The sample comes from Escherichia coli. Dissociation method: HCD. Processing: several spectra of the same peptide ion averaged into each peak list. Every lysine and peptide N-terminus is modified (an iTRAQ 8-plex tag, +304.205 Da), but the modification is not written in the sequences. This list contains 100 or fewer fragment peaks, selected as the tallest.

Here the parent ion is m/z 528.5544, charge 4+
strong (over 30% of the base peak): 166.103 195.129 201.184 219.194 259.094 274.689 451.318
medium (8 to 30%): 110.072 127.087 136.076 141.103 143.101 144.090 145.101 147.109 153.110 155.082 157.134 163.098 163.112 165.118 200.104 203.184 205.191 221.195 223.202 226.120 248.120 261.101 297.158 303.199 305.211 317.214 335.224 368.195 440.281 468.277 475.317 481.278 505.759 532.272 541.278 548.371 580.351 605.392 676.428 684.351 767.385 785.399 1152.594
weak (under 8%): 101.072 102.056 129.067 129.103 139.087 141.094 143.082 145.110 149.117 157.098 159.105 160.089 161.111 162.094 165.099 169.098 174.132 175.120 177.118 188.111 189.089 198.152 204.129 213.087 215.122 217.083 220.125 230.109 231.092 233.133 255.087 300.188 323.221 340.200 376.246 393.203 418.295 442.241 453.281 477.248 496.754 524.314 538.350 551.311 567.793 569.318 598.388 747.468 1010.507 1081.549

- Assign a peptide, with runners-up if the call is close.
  {"YTDTPAGAALVAAGPK": "high, 99%"}

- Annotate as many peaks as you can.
  * 136.076 = Imm-Y
* 200.104 = AGA internal
* 226.120 = PAG internal
* 274.689 = y2++
* 297.158 = PAGA internal
* 303.199 = y3++
* 305.211 = tag ion
* 368.195 = PAGAA internal
* 440.281 = a1
* 451.318 = y1
* 468.277 = b1
* 481.278 = PAGAAL internal
* 548.371 = y2
* 551.311 = b2-H2O
* 569.318 = b2
* 605.392 = y3
* 676.428 = y4
* 684.351 = b3
* 747.468 = y5
* 767.385 = b4-H2O
* 785.399 = b4
* 1010.507 = b7
* 1081.549 = b8
* 1152.594 = b9

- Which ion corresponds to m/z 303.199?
  It is y3++ at m/z 303.199: the last 3 residues (GPK), charge 2+.

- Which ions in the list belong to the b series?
  b1, b2, b3, b4, b7, b8 and b9.

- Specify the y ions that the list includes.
  y1, y2, y3, y4 and y5.